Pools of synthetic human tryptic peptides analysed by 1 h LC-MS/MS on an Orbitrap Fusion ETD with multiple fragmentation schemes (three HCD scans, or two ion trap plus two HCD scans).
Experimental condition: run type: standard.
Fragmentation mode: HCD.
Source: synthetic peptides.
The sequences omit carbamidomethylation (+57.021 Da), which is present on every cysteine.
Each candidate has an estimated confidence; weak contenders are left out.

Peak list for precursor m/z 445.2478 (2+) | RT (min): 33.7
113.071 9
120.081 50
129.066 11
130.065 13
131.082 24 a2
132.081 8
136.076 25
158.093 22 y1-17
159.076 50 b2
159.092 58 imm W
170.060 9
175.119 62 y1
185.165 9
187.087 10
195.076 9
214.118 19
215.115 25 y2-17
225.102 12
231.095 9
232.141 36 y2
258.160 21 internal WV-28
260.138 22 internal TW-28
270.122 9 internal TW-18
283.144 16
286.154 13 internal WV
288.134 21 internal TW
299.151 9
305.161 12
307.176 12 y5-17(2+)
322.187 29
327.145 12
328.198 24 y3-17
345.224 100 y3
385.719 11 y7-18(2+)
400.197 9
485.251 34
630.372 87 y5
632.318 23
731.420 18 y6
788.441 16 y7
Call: TGTWVLGR, probability 0.99
Formula: C40H64N12O11; Precursor mass error: -0.8 ppm; Explained intensity: 65%; Backbone bonds with an ion: 6 of 7; Order not shown by the fragments: W4-V5